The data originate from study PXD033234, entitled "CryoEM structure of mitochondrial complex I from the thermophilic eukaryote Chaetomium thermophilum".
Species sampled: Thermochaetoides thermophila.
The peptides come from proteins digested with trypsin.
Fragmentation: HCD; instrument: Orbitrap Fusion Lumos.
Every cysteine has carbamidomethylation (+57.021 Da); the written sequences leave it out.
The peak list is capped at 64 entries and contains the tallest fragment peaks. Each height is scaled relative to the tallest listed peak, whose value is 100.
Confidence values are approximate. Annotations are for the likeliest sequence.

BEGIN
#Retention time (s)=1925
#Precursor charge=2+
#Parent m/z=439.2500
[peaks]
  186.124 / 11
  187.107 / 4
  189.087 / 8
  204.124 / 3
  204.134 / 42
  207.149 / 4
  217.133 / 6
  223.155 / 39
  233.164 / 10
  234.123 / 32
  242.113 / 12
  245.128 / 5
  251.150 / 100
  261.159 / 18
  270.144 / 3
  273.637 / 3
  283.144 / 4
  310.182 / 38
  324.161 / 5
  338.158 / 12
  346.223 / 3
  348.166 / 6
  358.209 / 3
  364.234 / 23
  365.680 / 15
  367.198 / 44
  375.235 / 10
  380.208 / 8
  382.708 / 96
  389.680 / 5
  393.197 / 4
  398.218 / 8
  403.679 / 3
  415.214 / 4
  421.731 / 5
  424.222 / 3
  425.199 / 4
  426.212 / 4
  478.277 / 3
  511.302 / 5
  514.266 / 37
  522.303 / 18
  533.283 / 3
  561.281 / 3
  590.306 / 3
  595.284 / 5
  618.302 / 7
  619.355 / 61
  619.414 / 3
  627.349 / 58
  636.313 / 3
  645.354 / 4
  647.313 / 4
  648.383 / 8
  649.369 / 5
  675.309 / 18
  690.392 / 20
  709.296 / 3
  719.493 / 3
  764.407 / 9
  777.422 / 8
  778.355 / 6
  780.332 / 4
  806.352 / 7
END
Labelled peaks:
204.13  y_2
367.20  y_3
514.27  y_4
627.35  y_5
764.41  y_6
382.71  y_6(2+)
251.15  b_2
364.23  b_3
511.30  b_4
186.12  y_2-18
187.11  y_2-17
346.22  b_3-18
223.16  a_2
233.16  int(LF-28)
261.16  int(LF)
398.22  int(HLF)
424.22  int(LFY)
561.28  int(HLFY)
Match: LHLFYGK, almost certain, 99%
Modifications: none | Formula: C44H64N10O9 | Calculated mass: 876.4858 Da | Explained intensity: 56% | Bond coverage: 5 of 6 | Order taken from the database: G6-K7